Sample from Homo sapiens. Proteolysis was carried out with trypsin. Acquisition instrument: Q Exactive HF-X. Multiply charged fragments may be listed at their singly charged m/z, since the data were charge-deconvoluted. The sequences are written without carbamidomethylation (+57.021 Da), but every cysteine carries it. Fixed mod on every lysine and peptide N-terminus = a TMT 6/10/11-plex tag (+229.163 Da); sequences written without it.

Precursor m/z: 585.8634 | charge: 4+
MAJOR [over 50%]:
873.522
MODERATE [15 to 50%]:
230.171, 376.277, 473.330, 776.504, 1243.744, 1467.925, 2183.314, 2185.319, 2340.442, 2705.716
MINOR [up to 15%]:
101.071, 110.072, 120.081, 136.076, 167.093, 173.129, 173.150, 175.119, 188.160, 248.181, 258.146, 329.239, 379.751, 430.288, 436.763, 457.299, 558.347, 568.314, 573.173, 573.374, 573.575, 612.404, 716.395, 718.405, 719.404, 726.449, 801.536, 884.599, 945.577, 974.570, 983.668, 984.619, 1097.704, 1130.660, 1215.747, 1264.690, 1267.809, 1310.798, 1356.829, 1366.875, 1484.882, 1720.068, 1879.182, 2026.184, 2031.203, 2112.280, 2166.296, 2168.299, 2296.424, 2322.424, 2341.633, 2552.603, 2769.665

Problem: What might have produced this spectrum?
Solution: GKNN(deam)TVGLIQLNRPK
P(correct): 95%

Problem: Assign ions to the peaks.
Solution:
101.071  imm. Q
230.171  whole tag
258.146  TVG internal
376.277  y1
379.751  b3++
473.330  y2
612.404  y3-NH3
726.449  y4-NH3
873.522  b4
974.570  b5
984.619  y6
1097.704  y7
1130.660  b7
1215.747  a8
1243.744  b8
1267.809  y9
1356.829  b9
1366.875  y10
1467.925  y11
1484.882  b10
2340.442  precursor

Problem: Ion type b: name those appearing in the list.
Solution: b3, b4, b5, b7, b8, b9 and b10.

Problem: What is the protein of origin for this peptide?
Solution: Enoyl-CoA hydratase, mitochondrial (ECHS1, P30084), residues 42 to 56.